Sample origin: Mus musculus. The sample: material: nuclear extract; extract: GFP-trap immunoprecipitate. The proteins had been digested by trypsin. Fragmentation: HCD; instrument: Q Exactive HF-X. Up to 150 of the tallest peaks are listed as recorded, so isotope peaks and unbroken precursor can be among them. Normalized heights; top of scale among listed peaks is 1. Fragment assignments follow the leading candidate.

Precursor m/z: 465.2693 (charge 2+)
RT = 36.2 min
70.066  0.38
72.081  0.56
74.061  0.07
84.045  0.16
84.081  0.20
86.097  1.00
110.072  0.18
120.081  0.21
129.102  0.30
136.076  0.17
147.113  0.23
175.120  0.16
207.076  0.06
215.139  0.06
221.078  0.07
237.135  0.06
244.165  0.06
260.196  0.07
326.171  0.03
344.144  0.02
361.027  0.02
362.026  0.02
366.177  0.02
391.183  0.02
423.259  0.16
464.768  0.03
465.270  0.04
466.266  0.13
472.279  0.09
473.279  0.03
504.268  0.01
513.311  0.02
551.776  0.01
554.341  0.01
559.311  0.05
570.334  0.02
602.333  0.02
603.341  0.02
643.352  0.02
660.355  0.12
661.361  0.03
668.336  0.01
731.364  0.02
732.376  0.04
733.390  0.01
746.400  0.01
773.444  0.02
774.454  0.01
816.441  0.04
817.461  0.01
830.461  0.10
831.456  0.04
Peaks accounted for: y1 +K at 147.113; y4 +PVE at 472.279; y5 +S at 559.311; y6 +T at 660.355; y7 +I at 773.444; y8 +G at 830.461; a2 at 129.102; parent^2 at 465.270; IT internal at 215.139; PVE internal at 326.171; immonium P at 70.066; immonium V at 72.081; immonium T at 74.061; immonium E-H2O at 84.045; immonium K-NH3 at 84.081; immonium L/I at 86.097; y4 M+1 at 473.279; y6 M+1 at 661.361; y7 M+1 at 774.454
Candidates:
- VGITSPVEK: 0.99
Mods: none
Calculated monoisotopic mass: 928.5229 Da
Backbone bonds with an ion: 6 of 8
Neutral mass: 928.524 Da